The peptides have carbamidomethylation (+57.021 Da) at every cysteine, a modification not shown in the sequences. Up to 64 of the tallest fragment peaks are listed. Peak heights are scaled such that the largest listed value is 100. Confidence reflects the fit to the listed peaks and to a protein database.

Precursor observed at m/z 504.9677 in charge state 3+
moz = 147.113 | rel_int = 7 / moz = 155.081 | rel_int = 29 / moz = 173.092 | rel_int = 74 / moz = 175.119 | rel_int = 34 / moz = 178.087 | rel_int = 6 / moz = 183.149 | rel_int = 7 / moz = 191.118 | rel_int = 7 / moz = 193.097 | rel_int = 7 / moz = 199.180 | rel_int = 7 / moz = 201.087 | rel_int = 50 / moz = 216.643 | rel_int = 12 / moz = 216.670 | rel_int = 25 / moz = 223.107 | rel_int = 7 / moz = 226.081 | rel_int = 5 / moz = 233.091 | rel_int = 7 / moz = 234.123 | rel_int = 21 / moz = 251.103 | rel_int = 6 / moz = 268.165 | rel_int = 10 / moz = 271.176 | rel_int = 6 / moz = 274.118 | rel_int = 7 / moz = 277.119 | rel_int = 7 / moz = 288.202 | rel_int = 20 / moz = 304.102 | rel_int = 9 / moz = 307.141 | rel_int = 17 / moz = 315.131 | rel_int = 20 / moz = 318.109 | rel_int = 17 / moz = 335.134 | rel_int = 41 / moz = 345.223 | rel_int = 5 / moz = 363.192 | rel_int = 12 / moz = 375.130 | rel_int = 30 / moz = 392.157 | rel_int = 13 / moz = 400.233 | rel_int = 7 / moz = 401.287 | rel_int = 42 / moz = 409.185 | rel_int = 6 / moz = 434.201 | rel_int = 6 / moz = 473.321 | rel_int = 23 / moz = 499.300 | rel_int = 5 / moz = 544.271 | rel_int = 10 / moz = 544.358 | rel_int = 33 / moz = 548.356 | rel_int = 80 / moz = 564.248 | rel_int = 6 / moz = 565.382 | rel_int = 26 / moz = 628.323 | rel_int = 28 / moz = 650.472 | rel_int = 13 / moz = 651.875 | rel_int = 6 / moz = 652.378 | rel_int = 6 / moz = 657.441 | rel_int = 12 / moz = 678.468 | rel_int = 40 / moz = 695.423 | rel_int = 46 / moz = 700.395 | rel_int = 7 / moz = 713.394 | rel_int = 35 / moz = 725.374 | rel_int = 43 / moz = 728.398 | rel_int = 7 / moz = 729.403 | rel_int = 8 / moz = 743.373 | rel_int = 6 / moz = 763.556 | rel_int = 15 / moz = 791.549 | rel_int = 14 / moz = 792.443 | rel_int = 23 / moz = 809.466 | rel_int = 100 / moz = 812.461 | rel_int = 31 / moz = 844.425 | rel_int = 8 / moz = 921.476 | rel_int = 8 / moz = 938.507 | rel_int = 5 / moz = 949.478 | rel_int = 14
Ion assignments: 147.113 -> y1 +K, 473.321 -> y4 +GLR, 544.358 -> y5 +A, 657.441 -> y6 +I, 651.875 -> y12²⁺, 268.165 -> b3 +LPG, 728.398 -> b7, 183.149 -> a2, 499.300 -> precursor-NH3³⁺, 652.378 -> y12²⁺ isotope
Proposed sequence: LPGIFEAQIAGLRK (prob. 90%)
Modified residues: none
Precursor error: -0.7 ppm
Backbone bonds with an ion: 7 of 13
Organism: Bos taurus
Order taken from the database: L1-P2, I4-A7, G11-R13
Probable second peptide in the scan: AENFFILR (2+, m/z 505.28): 175.119 -> y1, 201.087 -> b2, 288.202 -> y2, 315.131 -> b3, 401.287 -> y3, 548.356 -> y4, 695.423 -> y5, 809.466 -> y6, 938.507 -> y7

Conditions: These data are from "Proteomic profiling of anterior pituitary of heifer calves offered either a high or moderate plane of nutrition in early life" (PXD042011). Taxonomy: Bos taurus. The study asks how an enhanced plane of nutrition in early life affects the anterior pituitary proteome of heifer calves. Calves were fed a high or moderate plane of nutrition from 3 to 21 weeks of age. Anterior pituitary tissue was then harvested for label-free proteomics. Experimental condition: material: anterior pituitary; treatment: high plane of nutrition; time: 21 weeks of age. The peptides come from proteins digested with trypsin. Precursors were fragmented using HCD; instrument: Q Exactive HF.